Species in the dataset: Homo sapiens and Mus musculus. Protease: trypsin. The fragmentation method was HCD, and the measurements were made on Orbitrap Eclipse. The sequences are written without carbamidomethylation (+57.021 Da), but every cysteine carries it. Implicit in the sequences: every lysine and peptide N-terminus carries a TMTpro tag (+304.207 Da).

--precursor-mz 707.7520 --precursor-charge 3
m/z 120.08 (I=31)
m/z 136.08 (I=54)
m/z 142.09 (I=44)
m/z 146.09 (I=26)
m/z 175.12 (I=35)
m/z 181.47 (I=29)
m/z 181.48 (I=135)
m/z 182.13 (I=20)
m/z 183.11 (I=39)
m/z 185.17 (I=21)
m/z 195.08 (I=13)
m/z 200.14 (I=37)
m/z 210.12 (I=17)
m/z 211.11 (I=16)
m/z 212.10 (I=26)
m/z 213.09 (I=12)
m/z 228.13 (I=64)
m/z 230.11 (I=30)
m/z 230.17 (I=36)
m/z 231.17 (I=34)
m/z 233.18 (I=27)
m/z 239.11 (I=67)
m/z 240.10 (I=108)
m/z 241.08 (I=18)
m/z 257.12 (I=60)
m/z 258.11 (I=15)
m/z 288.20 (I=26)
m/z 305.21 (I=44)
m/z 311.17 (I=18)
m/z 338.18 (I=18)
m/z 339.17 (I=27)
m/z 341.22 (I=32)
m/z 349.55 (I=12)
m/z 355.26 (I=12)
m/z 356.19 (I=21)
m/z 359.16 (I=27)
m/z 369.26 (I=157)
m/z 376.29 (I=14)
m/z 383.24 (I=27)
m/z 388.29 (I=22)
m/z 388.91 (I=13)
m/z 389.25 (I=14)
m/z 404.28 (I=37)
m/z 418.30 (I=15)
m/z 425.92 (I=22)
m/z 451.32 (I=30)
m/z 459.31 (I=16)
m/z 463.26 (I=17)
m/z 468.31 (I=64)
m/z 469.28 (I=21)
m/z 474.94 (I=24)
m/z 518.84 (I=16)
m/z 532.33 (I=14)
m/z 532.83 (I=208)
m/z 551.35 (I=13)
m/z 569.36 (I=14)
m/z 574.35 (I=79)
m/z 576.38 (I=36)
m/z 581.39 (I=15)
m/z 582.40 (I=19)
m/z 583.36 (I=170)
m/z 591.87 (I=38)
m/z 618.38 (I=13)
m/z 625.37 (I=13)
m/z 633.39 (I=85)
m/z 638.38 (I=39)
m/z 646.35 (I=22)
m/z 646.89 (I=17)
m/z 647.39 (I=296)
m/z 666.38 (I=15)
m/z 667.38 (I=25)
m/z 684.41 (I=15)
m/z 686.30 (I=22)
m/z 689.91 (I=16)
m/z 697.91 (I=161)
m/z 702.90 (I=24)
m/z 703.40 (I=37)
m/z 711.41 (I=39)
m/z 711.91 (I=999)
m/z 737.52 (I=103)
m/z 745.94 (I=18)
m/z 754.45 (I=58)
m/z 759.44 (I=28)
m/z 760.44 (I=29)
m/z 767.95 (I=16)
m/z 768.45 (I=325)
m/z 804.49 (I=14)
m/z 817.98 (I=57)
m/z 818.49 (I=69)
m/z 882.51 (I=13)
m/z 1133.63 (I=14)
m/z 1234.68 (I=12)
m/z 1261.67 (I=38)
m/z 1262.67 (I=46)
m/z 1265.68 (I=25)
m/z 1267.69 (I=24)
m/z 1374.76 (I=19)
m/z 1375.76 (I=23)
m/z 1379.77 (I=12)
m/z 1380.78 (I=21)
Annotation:
231.17: y2
737.52: b1
369.26: b1++
468.31: b3++
532.83: b4++
583.36: b5++
647.39: b6++
711.91: b7++
768.45: b8++
817.98: b9++
341.22: y3-H2O
469.28: y4-H2O
459.31: b3-H2O++
574.35: b5-H2O++
638.38: b6-H2O++
702.90: b7-H2O++
703.40: b7-NH3++
759.44: b8-H2O++
200.14: int(VQ-CO)
212.10: int(TQ-H2O)
228.13: int(VQ)
230.11: int(TQ)
240.10: int(QE-H2O)
257.12: int(QQ)
258.11: int(QE)
356.19: int(VQQ)
359.16: int(ETQ)
686.30: int(PTETQE)
305.21: whole tag
818.49: b9++ iso1
Match: KPTETQELVQQVL (99%)
Mods: only the fixed ones; Calculated monoisotopic mass: 2120.2338 Da; Share of listed intensity explained: 62%; Bond coverage: 9 of 12; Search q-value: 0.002; Measured neutral mass: 2120.234 Da; Termini: one end was not made by the enzyme; Order taken from the database: P2-T3, V12-L13